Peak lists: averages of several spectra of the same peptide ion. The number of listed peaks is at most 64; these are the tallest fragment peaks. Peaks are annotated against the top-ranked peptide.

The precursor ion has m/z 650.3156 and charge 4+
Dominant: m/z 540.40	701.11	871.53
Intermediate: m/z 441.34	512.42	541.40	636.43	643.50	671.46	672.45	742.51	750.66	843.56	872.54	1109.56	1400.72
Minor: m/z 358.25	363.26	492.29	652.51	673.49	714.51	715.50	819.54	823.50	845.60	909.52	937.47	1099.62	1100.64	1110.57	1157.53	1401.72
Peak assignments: y6 636.43; y8 +SW 909.52; y10 +AE 1109.56; y12^2+ +GH 652.51; y13 +P 1400.72; y13^2+ 701.11; y14^2+ +V 750.66; b4 441.34; b5 +V 540.40; b6 +M 671.46; b7 +A 742.51; b8 +E 871.53; b10 +ID 1099.62; b16^2+ 845.60; a5 512.42; a7 714.51; a8 843.56; b5 iso1 541.40; b6 iso1 672.45; b8 iso1 872.54; b10 iso1 1100.64; y10 iso1 1110.57; y13 iso1 1401.72
Sequences that fit:
1. RGINVMAEIDVPGHAESWGN[Deamidated]GYPK, 99%
Formula: C114H172N32O36S

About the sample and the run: The sample was sourced from Zea mays. How were the ions fragmented? By HCD. Expect fragment mass errors of up to 0.5 m/z.